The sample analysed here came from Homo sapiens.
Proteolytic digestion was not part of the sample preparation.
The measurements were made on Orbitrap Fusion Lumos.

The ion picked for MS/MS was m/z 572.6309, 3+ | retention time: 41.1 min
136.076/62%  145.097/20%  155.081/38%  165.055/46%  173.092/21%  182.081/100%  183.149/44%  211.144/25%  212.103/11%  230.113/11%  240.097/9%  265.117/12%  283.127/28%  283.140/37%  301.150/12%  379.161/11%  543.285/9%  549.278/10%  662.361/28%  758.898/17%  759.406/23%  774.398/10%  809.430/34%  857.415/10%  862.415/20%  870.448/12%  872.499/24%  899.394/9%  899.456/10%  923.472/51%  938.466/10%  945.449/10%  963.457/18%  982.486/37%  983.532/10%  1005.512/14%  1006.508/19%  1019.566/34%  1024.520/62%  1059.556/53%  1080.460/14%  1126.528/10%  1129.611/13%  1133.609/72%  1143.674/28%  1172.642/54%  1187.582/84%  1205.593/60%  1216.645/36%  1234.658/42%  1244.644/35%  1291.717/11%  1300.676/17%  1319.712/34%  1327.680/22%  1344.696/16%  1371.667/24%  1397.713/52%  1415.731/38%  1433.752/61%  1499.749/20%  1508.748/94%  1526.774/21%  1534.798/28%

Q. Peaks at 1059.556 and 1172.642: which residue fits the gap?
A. The gap equals 113.086 and corresponds to leucine or isoleucine (L/I), which has a residue mass of 113.084.

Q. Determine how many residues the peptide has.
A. 15 residues in total.

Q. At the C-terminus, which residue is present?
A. It is tyrosine (Y).

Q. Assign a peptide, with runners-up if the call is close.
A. ATQPIPKGHEIFNTY (99%)

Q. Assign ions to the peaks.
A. immonium Y (136.076); a2 (145.097); b2-H2O (155.081); b2 (173.092); y1 (182.081); int PI-CO (183.149); int PI (211.144); int TQ-H2O (212.103); int TQ (230.113); y2-H2O (265.117); y2 (283.127); b3-H2O (283.140); b3 (301.150); y3-H2O (379.161); int PKGHE (549.278); int PKGHEI (662.361); b14-H2O++ (758.898); b14-H2O++ iso1 (759.406); b10 (1059.556); b11 (1172.642); y10-H2O (1187.582); y10 (1205.593); a12 (1291.717); y11-H2O (1300.676); b12 (1319.712); y12-H2O (1397.713); y12 (1415.731); b13 (1433.752); y13-NH3 (1526.774); b14 (1534.798)